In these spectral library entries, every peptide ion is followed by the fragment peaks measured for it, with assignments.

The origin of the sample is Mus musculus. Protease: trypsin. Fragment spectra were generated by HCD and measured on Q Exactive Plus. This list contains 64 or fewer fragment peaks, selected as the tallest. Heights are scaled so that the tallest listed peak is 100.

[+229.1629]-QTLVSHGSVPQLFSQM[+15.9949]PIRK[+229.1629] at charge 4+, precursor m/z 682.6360
108.044 ; intensité 13
109.076 ; intensité 26
110.071 ; intensité 77 imm. H
115.087 ; intensité 9
120.081 ; intensité 6 imm. F
147.047 ; intensité 7
175.118 ; intensité 6
179.092 ; intensité 5
195.087 ; intensité 11 int. HG
197.102 ; intensité 7 int. SH-CO
198.123 ; intensité 7 int. PQ-CO
201.102 ; intensité 32
225.097 ; intensité 7 int. SH
226.118 ; intensité 41 int. PQ
230.169 ; intensité 44 whole tag
247.175 ; intensité 6
248.180 ; intensité 38
264.108 ; intensité 7 int. SHG-H2O
282.119 ; intensité 9 int. SHG
339.201 ; intensité 12 int. PQL
358.228 ; intensité 10 b_1
370.751 ; intensité 8
376.274 ; intensité 10 y_1
434.265 ; intensité 11
439.256 ; intensité 13 b_6-H2O++
448.261 ; intensité 19 b_6++
459.275 ; intensité 15 b_2
462.775 ; intensité 5
476.773 ; intensité 37 b_7++
486.746 ; intensité 6
497.284 ; intensité 6
506.292 ; intensité 12
511.283 ; intensité 56 b_8-H2O++
511.998 ; intensité 12
520.288 ; intensité 41 b_8++
520.824 ; intensité 6
544.364 ; intensité 6 a_3
546.819 ; intensité 8
555.826 ; intensité 11
560.817 ; intensité 12 b_9-H2O++
572.359 ; intensité 28 b_3
594.356 ; intensité 8 y_8-CH4SO++
626.355 ; intensité 7 y_8++
650.897 ; intensité 17
655.434 ; intensité 6
661.404 ; intensité 10
666.889 ; intensité 6
671.427 ; intensité 37 b_4
706.416 ; intensité 5
706.915 ; intensité 6
714.926 ; intensité 9
715.429 ; intensité 12
725.485 ; intensité 9 y_4-NH3
740.445 ; intensité 12 b_5-H2O
754.942 ; intensité 5
758.458 ; intensité 44 b_5
763.453 ; intensité 100 y_11-CH4SO++
795.452 ; intensité 25 y_11++
885.015 ; intensité 8
1040.633 ; intensité 5 y_7-CH4SO
1188.705 ; intensité 5
1368.767 ; intensité 5
1369.779 ; intensité 6
1370.786 ; intensité 7
Match confidence: 99%